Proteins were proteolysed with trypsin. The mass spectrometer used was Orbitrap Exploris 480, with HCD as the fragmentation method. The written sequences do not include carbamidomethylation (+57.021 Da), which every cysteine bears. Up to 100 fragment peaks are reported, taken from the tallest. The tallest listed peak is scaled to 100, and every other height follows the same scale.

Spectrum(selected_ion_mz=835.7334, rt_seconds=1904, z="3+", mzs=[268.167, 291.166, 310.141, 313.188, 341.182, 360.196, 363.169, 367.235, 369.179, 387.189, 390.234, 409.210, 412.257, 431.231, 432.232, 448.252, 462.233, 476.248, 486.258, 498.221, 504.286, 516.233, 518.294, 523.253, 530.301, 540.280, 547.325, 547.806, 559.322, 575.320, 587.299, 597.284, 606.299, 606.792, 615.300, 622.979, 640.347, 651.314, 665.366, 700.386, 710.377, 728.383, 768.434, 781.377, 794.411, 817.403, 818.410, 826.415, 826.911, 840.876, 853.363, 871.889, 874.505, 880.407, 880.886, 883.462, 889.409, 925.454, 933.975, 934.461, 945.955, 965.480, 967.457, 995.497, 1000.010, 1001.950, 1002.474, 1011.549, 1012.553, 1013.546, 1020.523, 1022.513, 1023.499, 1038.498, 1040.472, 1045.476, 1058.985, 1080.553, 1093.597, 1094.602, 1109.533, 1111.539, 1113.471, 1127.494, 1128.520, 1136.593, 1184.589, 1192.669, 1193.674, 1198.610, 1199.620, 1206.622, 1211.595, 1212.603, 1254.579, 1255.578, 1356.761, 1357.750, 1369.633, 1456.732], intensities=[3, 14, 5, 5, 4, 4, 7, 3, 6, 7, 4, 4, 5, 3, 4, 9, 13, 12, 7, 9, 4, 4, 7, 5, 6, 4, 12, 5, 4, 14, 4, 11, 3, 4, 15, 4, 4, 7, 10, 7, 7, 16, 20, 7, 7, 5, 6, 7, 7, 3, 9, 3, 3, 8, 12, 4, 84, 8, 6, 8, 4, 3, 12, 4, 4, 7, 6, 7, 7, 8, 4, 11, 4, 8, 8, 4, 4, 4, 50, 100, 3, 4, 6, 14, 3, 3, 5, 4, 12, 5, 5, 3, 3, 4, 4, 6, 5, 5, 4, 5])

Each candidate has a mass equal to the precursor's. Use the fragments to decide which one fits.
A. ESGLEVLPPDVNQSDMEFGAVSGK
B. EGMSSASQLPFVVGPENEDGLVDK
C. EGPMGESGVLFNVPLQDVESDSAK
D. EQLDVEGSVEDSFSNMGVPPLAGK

(A)
Matching b and y ions: 18 for A, 1 for B, 1 for C and 0 for D.

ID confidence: 99%
Fragment annotation:
- 889.409: y17++
- 728.383: b7
- 615.300: b6
- 291.166: y3
- 1127.494: y11
- 880.886: y17-NH3++
- 597.284: b6-H2O
- 665.366: y7
- 498.221: b5-H2O
- 925.454: y9
- 1040.472: y10
- 880.407: y17-H2O++
- 651.314: internal-PPDVNQ
- 710.377: b7-H2O
- 518.294: y6
- 700.386: a7
- 387.189: b4
- 794.411: y8
- 369.179: b4-H2O
- 1255.578: y12
- 523.253: internal-PPDVN
- 310.141: internal-PPD
- 409.210: internal-PPDV
- 995.497: y19++
- 945.955: y18++
- 390.234: y4
- 516.233: b5
- 1136.593: b11
- 840.876: y16++